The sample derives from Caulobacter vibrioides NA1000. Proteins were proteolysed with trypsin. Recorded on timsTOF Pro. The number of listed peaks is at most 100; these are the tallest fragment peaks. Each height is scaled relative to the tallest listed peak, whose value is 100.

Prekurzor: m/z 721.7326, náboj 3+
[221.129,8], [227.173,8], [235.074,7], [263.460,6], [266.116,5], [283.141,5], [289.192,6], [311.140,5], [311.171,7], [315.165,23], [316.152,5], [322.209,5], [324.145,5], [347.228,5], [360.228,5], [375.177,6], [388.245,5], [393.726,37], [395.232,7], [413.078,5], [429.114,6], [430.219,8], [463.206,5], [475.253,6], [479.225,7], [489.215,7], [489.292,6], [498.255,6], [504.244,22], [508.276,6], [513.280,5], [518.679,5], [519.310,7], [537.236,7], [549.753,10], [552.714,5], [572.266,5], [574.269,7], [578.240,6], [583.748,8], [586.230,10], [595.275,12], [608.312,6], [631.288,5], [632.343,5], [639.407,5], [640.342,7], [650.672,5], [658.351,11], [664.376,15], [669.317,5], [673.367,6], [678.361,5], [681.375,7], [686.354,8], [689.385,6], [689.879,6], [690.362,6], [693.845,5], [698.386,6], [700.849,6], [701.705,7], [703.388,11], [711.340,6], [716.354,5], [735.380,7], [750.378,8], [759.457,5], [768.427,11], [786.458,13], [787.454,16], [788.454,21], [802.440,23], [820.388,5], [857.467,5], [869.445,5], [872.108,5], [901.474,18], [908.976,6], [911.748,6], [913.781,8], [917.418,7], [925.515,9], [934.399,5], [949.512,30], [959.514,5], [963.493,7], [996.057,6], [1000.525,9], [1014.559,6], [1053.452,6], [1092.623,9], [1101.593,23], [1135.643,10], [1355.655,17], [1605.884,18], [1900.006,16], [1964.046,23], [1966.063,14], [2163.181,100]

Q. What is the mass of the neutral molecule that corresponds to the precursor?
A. M = (m/z − 1.00728) × 3 = 2162.176 Da.

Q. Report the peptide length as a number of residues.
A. Its length is 19 residues.

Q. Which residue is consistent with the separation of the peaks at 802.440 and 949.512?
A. Gap of 147.072 observed, consistent with residue mass 147.068 for phenylalanine (F).

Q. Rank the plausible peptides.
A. AKDFQIVFISIDPARDTVK (0.99)

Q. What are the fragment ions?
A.
m/z 315.17: b3
m/z 316.15: SID internal
m/z 347.23: y3
m/z 360.23: IVF internal
m/z 393.73: y7^2
m/z 475.25: b8^2
m/z 504.24: DFQI internal
m/z 640.34: PARDTV internal
m/z 681.38: y12^2
m/z 686.35: b6-NH3
m/z 689.39: y6
m/z 703.39: b6
m/z 768.43: y7-H2O
m/z 786.46: y7
m/z 787.45: y14^2
m/z 802.44: b7
m/z 901.47: y8
m/z 908.98: b16^2
m/z 949.51: b8
m/z 959.51: b17^2
m/z 1000.53: b18-NH3^2
m/z 1014.56: y9
m/z 1101.59: y10
m/z 1900.01: b17-H2O
m/z 1964.05: y17
m/z 2163.18: parent

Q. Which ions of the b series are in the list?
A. b3, b6, b7, b8, b16 and b17.

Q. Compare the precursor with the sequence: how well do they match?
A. The deviation from the calculated m/z of 721.7318 is +1.1 ppm.

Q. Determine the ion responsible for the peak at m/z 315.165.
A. The peak at m/z 315.165 comes from b3, that is, the first 3 residues (AKD), charge 1+.

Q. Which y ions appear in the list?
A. y3, y6, y7, y8, y9, y10, y12, y14 and y17.